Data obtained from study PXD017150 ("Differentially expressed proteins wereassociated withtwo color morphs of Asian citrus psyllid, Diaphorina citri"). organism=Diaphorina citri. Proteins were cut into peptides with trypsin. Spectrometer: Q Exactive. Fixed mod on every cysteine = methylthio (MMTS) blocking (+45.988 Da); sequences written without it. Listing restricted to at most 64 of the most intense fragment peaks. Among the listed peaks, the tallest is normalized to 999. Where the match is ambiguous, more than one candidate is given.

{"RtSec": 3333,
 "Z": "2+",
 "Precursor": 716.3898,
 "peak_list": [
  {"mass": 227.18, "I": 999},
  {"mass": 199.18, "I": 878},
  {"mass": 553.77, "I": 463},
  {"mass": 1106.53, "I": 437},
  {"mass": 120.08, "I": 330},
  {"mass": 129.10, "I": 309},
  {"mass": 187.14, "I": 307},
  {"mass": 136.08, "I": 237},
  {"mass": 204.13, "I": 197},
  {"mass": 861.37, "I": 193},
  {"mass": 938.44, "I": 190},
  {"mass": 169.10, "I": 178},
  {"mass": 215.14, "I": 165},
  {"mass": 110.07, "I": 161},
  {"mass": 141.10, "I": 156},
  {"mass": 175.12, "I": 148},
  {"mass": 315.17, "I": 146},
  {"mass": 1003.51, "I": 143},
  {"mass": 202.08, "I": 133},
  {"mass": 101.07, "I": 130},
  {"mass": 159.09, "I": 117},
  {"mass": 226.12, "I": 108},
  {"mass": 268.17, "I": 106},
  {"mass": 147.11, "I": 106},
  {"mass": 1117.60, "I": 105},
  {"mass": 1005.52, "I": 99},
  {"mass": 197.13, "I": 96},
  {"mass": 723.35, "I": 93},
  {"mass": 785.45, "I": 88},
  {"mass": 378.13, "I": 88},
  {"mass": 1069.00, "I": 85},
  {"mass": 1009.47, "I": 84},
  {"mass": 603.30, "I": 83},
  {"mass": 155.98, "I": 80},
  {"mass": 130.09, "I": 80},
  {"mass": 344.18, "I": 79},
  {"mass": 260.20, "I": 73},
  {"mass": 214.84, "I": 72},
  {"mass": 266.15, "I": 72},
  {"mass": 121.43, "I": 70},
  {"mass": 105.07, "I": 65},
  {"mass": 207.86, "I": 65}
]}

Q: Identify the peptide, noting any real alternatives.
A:
  LIVPASQCGSIIGK, 99%

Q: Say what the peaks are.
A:
m/z 227.18: b(2)
m/z 199.18: a(2)
m/z 553.77: y(11)++
m/z 1106.53: y(11)
m/z 129.10: y(1)-H2O
m/z 204.13: y(2)
m/z 938.44: y(9)
m/z 169.10: internal PA
m/z 141.10: internal PA-CO
m/z 101.07: Imm-Q
m/z 268.17: internal VPA
m/z 147.11: y(1)
m/z 197.13: internal VP
m/z 723.35: y(7)
m/z 1009.47: y(10)
m/z 603.30: y(12)++
m/z 130.09: y(1)-NH3

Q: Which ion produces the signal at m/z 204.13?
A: m/z 204.13 = y(2); the last 2 residues (GK), charge 1+.

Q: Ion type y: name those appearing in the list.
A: y1, y2, y7, y9, y10, y11 and y12.